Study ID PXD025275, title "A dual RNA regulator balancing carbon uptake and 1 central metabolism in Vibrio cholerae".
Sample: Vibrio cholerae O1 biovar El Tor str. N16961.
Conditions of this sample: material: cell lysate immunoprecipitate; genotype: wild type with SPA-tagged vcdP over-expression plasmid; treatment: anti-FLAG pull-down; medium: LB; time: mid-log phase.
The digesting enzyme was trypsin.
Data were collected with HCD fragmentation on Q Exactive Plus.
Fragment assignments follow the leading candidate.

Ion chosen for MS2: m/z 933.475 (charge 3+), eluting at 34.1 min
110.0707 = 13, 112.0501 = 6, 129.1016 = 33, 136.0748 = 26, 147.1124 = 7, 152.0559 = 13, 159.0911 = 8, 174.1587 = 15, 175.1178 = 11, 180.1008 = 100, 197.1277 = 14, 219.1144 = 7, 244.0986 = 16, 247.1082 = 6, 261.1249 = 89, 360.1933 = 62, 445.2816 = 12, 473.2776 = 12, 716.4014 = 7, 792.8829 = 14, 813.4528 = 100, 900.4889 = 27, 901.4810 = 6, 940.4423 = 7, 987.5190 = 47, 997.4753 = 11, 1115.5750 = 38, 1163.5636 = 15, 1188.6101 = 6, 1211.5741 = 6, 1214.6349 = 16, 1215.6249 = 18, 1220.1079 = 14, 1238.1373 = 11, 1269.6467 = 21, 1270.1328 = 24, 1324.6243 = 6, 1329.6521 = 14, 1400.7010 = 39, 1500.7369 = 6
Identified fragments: 175.1178 -> y1+ +R, 716.4014 -> y7+, 813.4528 -> y8+ +P, 900.4889 -> y9+ +S, 987.5190 -> y10+ +S, 1115.5750 -> y11+ +Q, 1214.6349 -> y12+ +V, 1329.6521 -> y13+ +D, 1400.7010 -> y14+ +A, 1220.1079 -> y23++, 1269.6467 -> y24++ +V, 261.1249 -> b2+ +IM[Oxidation], 360.1933 -> b3+ +V, 473.2776 -> b4+ +I, 792.8829 -> b14++, 1163.5636 -> b22++, 997.4753 -> y19-NH3++, 197.1277 -> b2-CH4SO+, 445.2816 -> a4+, 219.1144 -> int(M[Oxidation]V-CO), 247.1082 -> int(M[Oxidation]V), 110.0707 -> imm. H
Top hit: IM[Oxidation]VIDSIQVM[Oxidation]HVADVQSSPGSVAQVR (confidence 0.99)
Modified residues: oxidation on M2 and oxidation on M10
Intensity explained: 65%
Bond coverage: 13 of 25
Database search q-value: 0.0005
Taxon: Vibrio cholerae
Precursor neutral mass: 2797.403 Da